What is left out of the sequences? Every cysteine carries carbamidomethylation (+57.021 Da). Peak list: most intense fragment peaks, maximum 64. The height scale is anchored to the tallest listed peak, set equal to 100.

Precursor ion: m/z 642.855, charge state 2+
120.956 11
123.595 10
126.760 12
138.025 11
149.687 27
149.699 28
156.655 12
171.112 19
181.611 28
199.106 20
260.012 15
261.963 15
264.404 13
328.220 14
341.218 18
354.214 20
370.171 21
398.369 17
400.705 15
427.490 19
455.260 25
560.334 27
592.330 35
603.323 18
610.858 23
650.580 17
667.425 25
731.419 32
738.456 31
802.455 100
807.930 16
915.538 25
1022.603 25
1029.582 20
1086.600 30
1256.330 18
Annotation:
731.419 → y6
802.455 → y7 +A
915.538 → y8 +I
1029.582 → y9 +N
1086.600 → y10 +G
592.330 → y11 2+ +P
199.106 → b2 +TP
370.171 → b4 +GN
667.425 → y6-CH4SO
738.456 → y7-CH4SO
1022.603 → y10-CH4SO
560.334 → y11-CH4SO 2+
171.112 → a2
610.858 → precursor-CH4SO 2+
Suggested sequence: TPGNIAAIRPM[+15.9949]K
Confidence in the match: near certain, 99%
Other contenders: n/a
Modifications: oxidation on M11
Formula: C55H97N17O16S
Calculated monoisotopic mass: 1283.7020 Da
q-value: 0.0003
Order not shown by the fragments: A7-K12

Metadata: Proteins were proteolysed with trypsin. The measurements used Orbitrap Fusion Lumos as the mass spectrometer and HCD for fragmentation.